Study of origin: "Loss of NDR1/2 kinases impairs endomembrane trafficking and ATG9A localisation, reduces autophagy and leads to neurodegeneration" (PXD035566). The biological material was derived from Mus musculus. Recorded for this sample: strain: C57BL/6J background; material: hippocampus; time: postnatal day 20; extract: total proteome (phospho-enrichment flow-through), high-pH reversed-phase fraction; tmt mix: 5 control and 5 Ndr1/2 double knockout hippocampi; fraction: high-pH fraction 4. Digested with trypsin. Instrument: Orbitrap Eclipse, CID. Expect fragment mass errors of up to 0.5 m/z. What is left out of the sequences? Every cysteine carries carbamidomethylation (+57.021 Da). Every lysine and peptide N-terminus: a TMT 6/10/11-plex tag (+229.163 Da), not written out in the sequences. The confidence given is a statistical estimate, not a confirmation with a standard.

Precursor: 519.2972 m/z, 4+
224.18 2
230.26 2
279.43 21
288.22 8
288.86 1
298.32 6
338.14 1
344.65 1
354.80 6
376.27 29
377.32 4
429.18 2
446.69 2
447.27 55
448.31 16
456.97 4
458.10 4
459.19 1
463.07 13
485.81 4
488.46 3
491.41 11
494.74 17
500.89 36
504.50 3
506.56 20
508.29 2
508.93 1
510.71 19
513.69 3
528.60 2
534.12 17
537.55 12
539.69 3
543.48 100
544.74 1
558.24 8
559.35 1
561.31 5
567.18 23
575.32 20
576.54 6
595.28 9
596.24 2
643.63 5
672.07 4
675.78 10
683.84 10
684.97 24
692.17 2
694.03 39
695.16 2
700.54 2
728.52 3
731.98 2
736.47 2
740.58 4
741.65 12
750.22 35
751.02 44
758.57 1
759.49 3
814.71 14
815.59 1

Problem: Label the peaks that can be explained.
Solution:
376.27,y1 +K
447.27,y2 +A
575.32,y3 +Q
288.22,y3^2+
683.84,y9^2+
740.58,y10^2+ +I
458.10,b2 +ID
595.28,b3 +H
298.32,b3^2+
354.80,b4^2+ +I
694.03,b9^2+
463.07,b9^3+
750.22,b10^2+ +L
500.89,b10^3+
814.71,b11^2+ +Q
543.48,b11^3+
558.24,y3-NH3
684.97,b9-H2O^2+
741.65,b10-H2O^2+
567.18,b12^3+ or a3
377.32,y1 13C
448.31,y2 13C
459.19,b2 13C
559.35,y3-NH3 13C
596.24,b3 13C

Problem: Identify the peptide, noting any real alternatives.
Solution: IDHIYREETLQAK (confident, 99%)

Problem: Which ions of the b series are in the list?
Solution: b2, b3, b4, b9, b10 and b11.

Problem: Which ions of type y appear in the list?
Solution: y1, y2, y3, y9 and y10.

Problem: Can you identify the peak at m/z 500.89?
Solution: The ion b10^3+ gives the peak at m/z 500.89; it corresponds to the first 10 residues (IDHIYREETL), charge 3+.

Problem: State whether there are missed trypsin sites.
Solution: The sequence shows 1: after R6.